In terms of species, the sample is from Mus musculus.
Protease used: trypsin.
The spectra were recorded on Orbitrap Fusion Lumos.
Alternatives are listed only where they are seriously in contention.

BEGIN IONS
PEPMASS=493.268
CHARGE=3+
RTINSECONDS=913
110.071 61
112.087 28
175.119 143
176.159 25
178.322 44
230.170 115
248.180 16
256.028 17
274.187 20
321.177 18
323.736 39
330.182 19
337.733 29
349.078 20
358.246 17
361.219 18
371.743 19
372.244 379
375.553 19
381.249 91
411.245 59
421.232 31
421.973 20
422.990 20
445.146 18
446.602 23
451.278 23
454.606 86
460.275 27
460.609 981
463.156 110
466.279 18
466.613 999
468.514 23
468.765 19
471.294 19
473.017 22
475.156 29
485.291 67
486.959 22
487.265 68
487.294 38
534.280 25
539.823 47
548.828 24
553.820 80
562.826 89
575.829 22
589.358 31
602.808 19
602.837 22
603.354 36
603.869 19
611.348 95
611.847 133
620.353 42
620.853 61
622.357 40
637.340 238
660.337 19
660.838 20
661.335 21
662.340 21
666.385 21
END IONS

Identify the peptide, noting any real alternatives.
1. (tmt)-SK(tmt)S(ph)PEHVR (good, 95%)

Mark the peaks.
110.071 = imm(H), 112.087 = imm(R-NH3), 175.119 = y1, 230.170 = tag ion, 274.187 = y2, 337.733 = b2++, 372.244 = b3-H3PO4++, 411.245 = y3, 421.232 = b3++, 460.609 = prec-H3PO4+++, 485.291 = b5-H3PO4++, 487.265 = prec-H2O+++, 534.280 = b5++, 553.820 = b6-H3PO4++, 602.808 = b6++, 603.354 = b7-H3PO4++, 637.340 = y5

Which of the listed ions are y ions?
y1, y2, y3 and y5.

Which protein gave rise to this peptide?
Protocadherin-19 (Pcdh19, Q80TF3), residues 981 to 988.